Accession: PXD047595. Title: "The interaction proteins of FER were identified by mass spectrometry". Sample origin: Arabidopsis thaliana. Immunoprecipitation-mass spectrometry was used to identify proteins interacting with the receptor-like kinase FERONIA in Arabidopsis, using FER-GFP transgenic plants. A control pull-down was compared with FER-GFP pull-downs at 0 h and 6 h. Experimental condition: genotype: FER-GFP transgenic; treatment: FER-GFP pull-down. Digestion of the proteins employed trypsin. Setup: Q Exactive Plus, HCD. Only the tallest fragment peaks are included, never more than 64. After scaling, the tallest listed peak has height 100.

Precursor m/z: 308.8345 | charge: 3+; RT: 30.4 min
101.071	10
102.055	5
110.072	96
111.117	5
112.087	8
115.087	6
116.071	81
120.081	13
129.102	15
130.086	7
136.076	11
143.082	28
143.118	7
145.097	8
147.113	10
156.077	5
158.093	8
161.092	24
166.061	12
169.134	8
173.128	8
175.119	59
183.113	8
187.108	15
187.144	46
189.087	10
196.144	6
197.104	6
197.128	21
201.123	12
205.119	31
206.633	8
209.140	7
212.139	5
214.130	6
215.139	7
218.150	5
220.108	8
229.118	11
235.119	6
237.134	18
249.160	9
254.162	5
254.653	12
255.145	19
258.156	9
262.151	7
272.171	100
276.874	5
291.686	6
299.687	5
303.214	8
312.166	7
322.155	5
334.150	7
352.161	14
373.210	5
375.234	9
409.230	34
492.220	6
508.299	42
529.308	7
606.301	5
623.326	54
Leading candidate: STLDVHPR
Estimated confidence: firm
PTMs: none
Precursor mass error: -0.9 ppm
Explained intensity: 63%
Backbone bonds with an ion: 6 of 7
Precursor neutral mass: 923.482 Da
Order not fixed by the main ion series: S1-T2
Labelled peaks:
110.072 → immonium H
112.087 → immonium R-NH3
158.093 → y1-NH3
161.092 → a2
175.119 → y1
187.144 → internal TL-CO
189.087 → b2
197.128 → internal TL-H2O
201.123 → internal LD-CO
205.119 → y3++
209.140 → internal VH-CO
215.139 → internal TL
229.118 → internal LD
235.119 → internal HP
237.134 → internal VH
254.162 → y2-H2O
254.653 → y4++
255.145 → y2-NH3
272.171 → y2
312.166 → y5++
352.161 → internal DVH
409.230 → y3
508.299 → y4
606.301 → y5-NH3
623.326 → y5